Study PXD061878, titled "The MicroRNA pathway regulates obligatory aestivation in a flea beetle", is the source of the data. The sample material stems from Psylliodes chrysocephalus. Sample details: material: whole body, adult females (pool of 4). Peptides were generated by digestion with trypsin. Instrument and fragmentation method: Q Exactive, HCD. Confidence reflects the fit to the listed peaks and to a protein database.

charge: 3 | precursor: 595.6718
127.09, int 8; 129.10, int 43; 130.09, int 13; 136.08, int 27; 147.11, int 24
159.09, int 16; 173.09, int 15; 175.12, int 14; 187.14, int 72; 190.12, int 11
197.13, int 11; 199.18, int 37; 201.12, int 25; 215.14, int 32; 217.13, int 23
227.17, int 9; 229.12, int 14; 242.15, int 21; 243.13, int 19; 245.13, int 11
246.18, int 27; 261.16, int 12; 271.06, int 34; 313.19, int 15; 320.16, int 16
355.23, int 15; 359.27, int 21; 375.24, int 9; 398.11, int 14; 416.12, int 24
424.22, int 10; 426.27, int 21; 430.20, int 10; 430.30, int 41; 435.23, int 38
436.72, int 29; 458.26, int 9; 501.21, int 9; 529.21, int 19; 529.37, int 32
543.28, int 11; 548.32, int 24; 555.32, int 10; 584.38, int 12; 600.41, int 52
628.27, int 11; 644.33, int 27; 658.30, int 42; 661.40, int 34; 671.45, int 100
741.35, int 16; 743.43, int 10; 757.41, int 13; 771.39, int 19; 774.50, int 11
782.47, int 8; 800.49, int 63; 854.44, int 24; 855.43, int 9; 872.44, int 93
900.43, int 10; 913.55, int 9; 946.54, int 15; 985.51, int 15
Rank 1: TLKDGELDLEAAVALVK, 99%
Modified residues: none; Calculated mass: 1783.9931 Da; Bonds covered: 13 of 16; Taxon: Psylliodes chrysocephalus; Measured neutral mass: 1783.994 Da; Residues the ladder does not order: T1-L2, K3-D4, G5-E6
Interpreted peaks: y1-H2O = 129.10 | y1-NH3 = 130.09 | y1 = 147.11 | a2 = 187.14 | b2-H2O = 197.13 | int(LD-CO) = 201.12 | b2 = 215.14 | int(LD) = 229.12 | int(AAV) = 242.15 | int(EL) = 243.13 | y2 = 246.18 | int(AAVA) = 313.19 | int(AVAL) = 355.23 | y3 = 359.27 | y4 = 430.30 | b8++ = 436.72 | b4 = 458.26 | y5 = 529.37 | y6 = 600.41 | b6 = 644.33 | y7 = 671.45 | b7 = 757.41 | y8-H2O = 782.47 | y8 = 800.49 | b8 = 872.44 | b9 = 985.51